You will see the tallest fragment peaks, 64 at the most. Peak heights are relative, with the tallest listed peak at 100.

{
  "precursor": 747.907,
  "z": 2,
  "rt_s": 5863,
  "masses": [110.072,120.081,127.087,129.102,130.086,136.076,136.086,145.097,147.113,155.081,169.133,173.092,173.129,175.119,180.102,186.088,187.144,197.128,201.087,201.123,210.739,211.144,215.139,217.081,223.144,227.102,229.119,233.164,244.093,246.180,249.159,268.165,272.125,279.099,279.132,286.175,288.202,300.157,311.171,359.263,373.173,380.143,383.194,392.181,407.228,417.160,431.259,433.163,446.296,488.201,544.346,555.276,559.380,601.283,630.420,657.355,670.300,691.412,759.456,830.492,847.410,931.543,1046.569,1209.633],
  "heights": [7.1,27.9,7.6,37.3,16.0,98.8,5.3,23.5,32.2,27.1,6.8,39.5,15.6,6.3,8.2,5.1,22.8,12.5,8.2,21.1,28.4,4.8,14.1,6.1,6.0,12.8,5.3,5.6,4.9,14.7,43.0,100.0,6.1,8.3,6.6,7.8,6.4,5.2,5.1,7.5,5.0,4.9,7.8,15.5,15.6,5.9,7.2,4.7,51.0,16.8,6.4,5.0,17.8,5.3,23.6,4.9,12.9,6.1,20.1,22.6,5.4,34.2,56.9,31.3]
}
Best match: ATLYDTAEAISLVK - 0.99
Chemical formula: C67H111N15O23
Calculated monoisotopic mass: 1493.7977 Da
Matched intensity: 72%
Bond coverage: 12 of 13
Precursor neutral mass: 1493.799 Da
Explained peaks:
m/z 129.102: y1-18
m/z 130.086: y1-17
m/z 136.076: immonium Y
m/z 145.097: a2
m/z 147.113: y1
m/z 155.081: b2-18
m/z 173.092: b2
m/z 173.129: int. IS-28
m/z 187.144: int. TL-28
m/z 197.128: int. TL-18
m/z 201.087: int. AE
m/z 201.123: int. IS
m/z 215.139: int. TL
m/z 217.081: int. DT
m/z 246.180: y2
m/z 268.165: b3-18
m/z 272.125: int. AEA
m/z 279.099: int. YD
m/z 286.175: b3
m/z 359.263: y3
m/z 373.173: int. TAEA
m/z 380.143: int. YDT
m/z 392.181: int. LYD
m/z 417.160: int. DTAE
m/z 446.296: y4
m/z 559.380: y5
m/z 630.420: y6
m/z 759.456: y7
m/z 830.492: y8
m/z 931.543: y9
m/z 1046.569: y10
m/z 1209.633: y11

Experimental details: Experimental condition: organism: human gut metagenome; material: feces. The protease here was trypsin. The spectra were recorded on Q Exactive HF.